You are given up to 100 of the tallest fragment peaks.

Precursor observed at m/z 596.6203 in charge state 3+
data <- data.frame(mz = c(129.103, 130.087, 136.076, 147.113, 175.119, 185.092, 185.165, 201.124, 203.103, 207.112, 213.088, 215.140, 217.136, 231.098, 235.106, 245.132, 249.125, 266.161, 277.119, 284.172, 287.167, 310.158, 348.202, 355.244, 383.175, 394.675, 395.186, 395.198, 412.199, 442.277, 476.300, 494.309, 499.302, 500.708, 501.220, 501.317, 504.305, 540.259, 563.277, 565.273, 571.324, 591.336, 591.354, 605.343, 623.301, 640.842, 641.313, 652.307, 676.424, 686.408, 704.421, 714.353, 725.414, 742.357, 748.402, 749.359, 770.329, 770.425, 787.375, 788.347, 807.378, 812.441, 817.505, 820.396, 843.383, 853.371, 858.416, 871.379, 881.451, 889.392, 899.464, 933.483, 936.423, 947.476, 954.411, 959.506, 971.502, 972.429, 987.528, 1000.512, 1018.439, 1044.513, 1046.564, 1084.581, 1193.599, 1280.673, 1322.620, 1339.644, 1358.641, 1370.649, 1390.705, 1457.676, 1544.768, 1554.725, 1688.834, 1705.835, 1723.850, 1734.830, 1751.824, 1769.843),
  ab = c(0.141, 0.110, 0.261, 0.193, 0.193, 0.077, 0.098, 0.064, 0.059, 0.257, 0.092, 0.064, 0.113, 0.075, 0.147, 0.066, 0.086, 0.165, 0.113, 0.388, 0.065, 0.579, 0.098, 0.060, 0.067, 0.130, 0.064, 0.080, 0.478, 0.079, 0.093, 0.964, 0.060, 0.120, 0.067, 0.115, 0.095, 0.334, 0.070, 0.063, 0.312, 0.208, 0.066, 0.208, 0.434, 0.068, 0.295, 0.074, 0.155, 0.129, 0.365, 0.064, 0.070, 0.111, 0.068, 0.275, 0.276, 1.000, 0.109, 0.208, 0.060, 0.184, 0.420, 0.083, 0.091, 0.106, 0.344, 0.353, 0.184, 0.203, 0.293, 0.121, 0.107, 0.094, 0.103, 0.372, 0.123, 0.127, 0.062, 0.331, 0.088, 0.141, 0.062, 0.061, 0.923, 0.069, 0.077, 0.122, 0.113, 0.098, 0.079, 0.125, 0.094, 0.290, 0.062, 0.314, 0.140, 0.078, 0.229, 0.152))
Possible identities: no confident match

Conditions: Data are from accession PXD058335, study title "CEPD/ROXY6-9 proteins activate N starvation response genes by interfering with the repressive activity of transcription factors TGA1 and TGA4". The sample originates from Arabidopsis thaliana. The sample: strain: Col-0; material: root; treatment: biotin 150 µM, 1 h; extract: streptavidin pull-down of biotinylated proteins. Proteins were subjected to digestion with trypsin. Instrument | Q Exactive HF. Charge deconvolution was applied to those fragments whose charge was readable.